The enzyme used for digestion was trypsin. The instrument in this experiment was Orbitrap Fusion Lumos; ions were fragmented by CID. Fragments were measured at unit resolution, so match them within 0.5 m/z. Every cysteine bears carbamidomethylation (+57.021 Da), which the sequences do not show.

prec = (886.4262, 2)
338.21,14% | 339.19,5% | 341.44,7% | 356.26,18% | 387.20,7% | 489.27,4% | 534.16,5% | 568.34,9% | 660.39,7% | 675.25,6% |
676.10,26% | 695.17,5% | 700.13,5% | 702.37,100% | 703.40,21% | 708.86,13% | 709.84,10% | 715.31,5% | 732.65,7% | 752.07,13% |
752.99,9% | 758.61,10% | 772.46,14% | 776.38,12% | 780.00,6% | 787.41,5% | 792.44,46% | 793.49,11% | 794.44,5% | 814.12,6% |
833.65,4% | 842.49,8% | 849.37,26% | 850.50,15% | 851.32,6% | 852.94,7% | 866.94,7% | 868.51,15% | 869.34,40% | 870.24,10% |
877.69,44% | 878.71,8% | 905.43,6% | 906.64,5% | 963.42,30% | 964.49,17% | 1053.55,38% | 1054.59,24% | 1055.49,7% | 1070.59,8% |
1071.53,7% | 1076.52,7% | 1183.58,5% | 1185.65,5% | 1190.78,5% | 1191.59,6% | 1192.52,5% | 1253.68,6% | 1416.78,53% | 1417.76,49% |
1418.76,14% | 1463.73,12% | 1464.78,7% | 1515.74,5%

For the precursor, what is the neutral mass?
1770.838 Da. Working: subtract the proton mass 1.00728 from the m/z, then multiply by 2.

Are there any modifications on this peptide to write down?
No, none to report.

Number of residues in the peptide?
Residues: 15.

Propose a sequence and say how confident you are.
QQVPENINFPAEEEK 99%

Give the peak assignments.
mz,ion
338.21,b3-H2O
356.26,b3
387.20,y3-H2O
534.16,y4
660.39,y11++
702.37,y6
703.40,y6 isotope
708.86,y12++
758.61,y13++
792.44,b7-NH3
793.49,b7-NH3 isotope
849.37,y7
850.50,y7 isotope
877.69,p-H2O++
905.43,b8-H2O
963.42,y8
964.49,y8 isotope
1053.55,b9-NH3
1054.59,b9-NH3 isotope
1070.59,b9
1071.53,b9 isotope
1076.52,y9
1190.78,y10
1416.78,y12
1417.76,y12 isotope
1515.74,y13

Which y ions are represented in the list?
y4, y6, y7, y8, y9, y10, y11, y12 and y13.

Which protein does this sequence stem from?
Isoleucine--tRNA ligase, cytoplasmic (IARS1, P41252), residues 3 to 17.

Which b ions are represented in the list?
b3 and b9.

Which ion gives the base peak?
m/z 702.37 is identified as y6, representing the last 6 residues (PAEEEK), charge 1+.